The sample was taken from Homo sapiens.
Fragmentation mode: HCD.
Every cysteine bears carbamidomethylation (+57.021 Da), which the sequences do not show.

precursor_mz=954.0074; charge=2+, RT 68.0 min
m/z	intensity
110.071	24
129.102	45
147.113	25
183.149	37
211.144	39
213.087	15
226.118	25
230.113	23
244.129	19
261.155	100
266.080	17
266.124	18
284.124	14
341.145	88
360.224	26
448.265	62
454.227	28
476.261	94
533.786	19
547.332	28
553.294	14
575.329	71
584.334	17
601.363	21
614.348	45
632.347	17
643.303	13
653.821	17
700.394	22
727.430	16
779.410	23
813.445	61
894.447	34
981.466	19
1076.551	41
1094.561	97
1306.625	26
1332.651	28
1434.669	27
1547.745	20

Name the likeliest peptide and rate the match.
1. PLAGHVGFDSLPDQLVNK | near certain

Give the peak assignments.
{"110.071": "imm. H", "129.102": "y1-H2O", "147.113": "y1", "183.149": "a2", "211.144": "b2", "213.087": "PD internal", "244.129": "y2-NH3", "261.155": "y2", "266.124": "AGH internal", "341.145": "PDQ internal", "360.224": "y3", "448.265": "a5", "454.227": "LPDQ internal", "476.261": "b5", "547.332": "a6", "553.294": "PDQLV internal", "575.329": "b6", "584.334": "y5-NH3", "601.363": "y5", "632.347": "b7", "653.821": "b13²⁺", "779.410": "b8", "813.445": "y7", "894.447": "b9", "981.466": "b10", "1076.551": "b11-H2O", "1094.561": "b11"}

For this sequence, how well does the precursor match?
Theory gives m/z 954.0047; the error is then +2.8 ppm.